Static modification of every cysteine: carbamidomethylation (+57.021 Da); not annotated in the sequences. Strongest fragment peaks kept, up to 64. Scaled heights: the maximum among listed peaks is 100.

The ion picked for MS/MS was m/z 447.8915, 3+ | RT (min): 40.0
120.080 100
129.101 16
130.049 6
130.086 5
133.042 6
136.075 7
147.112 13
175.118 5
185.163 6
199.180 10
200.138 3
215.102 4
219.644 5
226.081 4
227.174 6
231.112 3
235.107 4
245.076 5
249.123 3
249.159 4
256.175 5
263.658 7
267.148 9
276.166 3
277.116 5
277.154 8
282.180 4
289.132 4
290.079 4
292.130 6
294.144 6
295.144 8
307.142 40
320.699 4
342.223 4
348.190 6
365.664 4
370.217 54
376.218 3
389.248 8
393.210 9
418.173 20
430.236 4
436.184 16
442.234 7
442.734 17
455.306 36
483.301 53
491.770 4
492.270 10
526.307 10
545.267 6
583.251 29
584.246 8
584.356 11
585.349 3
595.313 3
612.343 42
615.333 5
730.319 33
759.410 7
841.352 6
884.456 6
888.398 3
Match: RVNLEFFECK (firm)
Formula: C60H92N16O17S
Theoretical neutral mass: 1340.6547 Da
Mass error: -1.5 ppm
Bonds covered: 8 of 9
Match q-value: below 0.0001
From protein: DEAD-box ATP-dependent RNA helicase rde-12 (rde-12, P90897)
Taxon: Caenorhabditis elegans
Precursor neutral mass: 1340.653 Da
Peak labels: b(2)-NH3^2 (120.080), b(3) (370.217), b(4) (483.301), b(5) (612.343), y(2) (307.142), a(4) (455.306), y(5) (730.319), y(4) (583.251), y(3)-H2O (418.173), y(3) (436.184), y(1)-H2O (129.101), y(1) (147.112), internal FF-CO (267.148), internal FF (295.144), b(6) (759.410), y(4)^2 (292.130), y(6)-H2O (841.352), imm C(cam) (133.042), y(1)-NH3 (130.086), b(2) (256.175), internal EF (277.116), y(2)-H2O (289.132), internal EC (290.079), a(3) (342.223), y(5)^2 (365.664), b(5)-NH3 (595.313), internal EF-CO (249.123)

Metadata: The sample originates from Caenorhabditis elegans. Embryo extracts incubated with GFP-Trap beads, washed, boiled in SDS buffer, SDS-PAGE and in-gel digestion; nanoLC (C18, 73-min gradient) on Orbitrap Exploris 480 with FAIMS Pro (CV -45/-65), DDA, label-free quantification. The sample: material: embryos; treatment: heat stress (26 °C); extract: GFP-Trap immunoprecipitation. The protease here was trypsin. The fragmentation method was HCD, and the measurements were made on Orbitrap Exploris 480.